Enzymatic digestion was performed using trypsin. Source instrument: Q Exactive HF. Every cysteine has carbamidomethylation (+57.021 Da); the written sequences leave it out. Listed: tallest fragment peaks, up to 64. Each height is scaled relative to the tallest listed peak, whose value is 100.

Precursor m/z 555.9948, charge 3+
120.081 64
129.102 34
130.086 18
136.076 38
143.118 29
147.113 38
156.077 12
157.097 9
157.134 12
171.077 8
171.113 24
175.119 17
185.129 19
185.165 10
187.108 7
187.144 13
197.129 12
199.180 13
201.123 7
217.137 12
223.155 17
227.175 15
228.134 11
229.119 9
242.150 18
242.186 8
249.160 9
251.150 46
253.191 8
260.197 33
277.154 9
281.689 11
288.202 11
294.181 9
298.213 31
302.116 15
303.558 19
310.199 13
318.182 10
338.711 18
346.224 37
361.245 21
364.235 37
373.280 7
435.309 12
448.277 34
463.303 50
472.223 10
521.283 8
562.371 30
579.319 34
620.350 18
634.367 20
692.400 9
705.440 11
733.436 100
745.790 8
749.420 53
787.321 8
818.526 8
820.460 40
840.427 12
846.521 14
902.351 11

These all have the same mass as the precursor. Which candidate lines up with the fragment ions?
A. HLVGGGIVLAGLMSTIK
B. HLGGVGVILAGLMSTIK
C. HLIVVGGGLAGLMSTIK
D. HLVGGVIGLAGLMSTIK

Answer: C

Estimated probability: 0.99
Peaks accounted for: y1-H2O (129.102), y1-NH3 (130.086), internal GL-CO (143.118), y1 (147.113), internal VG (157.097), internal LA-CO (157.134), internal GL (171.113), internal LA (185.129), internal LI-CO (199.180), a2 (223.155), internal LI (227.175), internal GGL (228.134), internal GLA (242.150), y2-H2O (242.186), b2 (251.150), y2 (260.197), b5++ (281.689), b6++ (310.199), b7++ (338.711), b3-H2O (346.224), y3 (361.245), b3 (364.235), a4 (435.309), y4 (448.277), b4 (463.303), b5 (562.371), y5 (579.319), y6 (692.400), a8 (705.440), b8 (733.436), y7 (749.420), a9 (818.526), y8 (820.460), b9 (846.521)